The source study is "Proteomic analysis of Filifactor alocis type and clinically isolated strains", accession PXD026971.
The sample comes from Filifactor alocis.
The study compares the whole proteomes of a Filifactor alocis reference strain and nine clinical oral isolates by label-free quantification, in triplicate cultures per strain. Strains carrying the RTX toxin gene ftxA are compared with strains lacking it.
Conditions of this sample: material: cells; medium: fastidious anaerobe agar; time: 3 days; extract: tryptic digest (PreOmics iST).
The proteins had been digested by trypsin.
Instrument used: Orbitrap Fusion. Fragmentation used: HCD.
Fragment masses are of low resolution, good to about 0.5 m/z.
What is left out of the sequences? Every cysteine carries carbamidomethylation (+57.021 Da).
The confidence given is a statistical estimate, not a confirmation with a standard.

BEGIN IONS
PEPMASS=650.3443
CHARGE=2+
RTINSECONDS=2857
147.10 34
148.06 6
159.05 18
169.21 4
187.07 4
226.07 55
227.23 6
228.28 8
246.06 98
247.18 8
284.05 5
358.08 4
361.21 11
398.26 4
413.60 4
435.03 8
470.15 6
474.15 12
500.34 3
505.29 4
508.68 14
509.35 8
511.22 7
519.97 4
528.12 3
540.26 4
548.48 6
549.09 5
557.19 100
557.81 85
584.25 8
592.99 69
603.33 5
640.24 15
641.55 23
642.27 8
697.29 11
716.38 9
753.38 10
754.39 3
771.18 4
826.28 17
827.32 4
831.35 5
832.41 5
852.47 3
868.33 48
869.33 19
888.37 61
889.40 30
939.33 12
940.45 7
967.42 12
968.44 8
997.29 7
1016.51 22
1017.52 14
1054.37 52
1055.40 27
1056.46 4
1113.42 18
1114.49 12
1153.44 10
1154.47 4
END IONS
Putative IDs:
1. DAPKGDIELDVK, probability 99%
Modified residues: none; Chemical formula: C56H94N14O21; Monoisotopic mass: 1298.6718 Da; Precursor mass error: +1.7 ppm; Intensity explained: 66%; Bond coverage: 11 of 11; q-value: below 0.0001; Species: Filifactor alocis; Neutral mass: 1298.674 Da; Residues whose order the peaks leave open: none
Explained peaks:
m/z 557.19: y(10)(2+)
m/z 246.06: y(2)
m/z 592.99: y(11)(2+)
m/z 888.37: y(8)
m/z 1054.37: b(10)
m/z 147.10: y(1)
m/z 889.40: y(8) isotope
m/z 1055.40: b(10) isotope
m/z 641.55: prec-H2O(2+)
m/z 1016.51: y(9)
m/z 159.05: a(2)
m/z 1113.42: y(10)
m/z 826.28: b(8)
m/z 1017.52: y(9) isotope
m/z 508.68: y(9)(2+)
m/z 939.33: b(9)
m/z 474.15: y(4)
m/z 1114.49: y(10) isotope
m/z 361.21: y(3)
m/z 697.29: b(7)
m/z 1153.44: b(11)
m/z 716.38: y(6)
m/z 642.27: prec-NH3(2+)
m/z 584.25: b(6)
m/z 940.45: b(9) isotope
m/z 470.15: b(9)(2+)
m/z 831.35: y(7)
m/z 284.05: b(3)
m/z 603.33: y(5)
m/z 1154.47: b(11) isotope
m/z 187.07: b(2)
m/z 827.32: b(8) isotope
m/z 413.60: b(8)(2+)